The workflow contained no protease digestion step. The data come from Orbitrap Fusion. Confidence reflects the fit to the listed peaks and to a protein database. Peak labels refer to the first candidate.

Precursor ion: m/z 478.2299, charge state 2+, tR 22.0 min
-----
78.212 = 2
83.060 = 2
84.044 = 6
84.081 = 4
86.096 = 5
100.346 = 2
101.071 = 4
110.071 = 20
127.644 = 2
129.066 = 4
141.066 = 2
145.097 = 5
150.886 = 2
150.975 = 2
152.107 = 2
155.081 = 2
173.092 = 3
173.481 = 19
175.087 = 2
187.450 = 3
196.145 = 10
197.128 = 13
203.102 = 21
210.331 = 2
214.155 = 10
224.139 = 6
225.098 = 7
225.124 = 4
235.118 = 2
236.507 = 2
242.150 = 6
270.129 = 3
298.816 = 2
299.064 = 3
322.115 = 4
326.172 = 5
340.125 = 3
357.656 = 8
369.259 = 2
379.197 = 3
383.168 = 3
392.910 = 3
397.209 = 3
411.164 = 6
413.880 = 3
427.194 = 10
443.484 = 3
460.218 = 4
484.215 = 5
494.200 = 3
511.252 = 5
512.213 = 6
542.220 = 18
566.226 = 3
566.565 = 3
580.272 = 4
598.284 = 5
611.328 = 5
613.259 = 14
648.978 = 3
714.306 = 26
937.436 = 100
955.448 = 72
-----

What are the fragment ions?
84.044 (Imm-Q-NH3); 86.096 (Imm-L/I); 101.071 (a1); 110.071 (Imm-H); 203.102 (y2); 214.155 (a2); 224.139 (b2-H2O); 225.124 (b2-NH3); 242.150 (b2); 322.115 (DSH-H2O internal); 326.172 (b3-NH3); 340.125 (DSH internal); 357.656 (y7++); 397.209 (b4-NH3); 411.164 (ADSH internal); 427.194 (y4); 511.252 (b5-H2O); 542.220 (y5); 598.284 (b6-H2O); 613.259 (y6); 714.306 (y7); 955.448 (prec)

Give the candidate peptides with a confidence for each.
QLTADSHPS (0.99)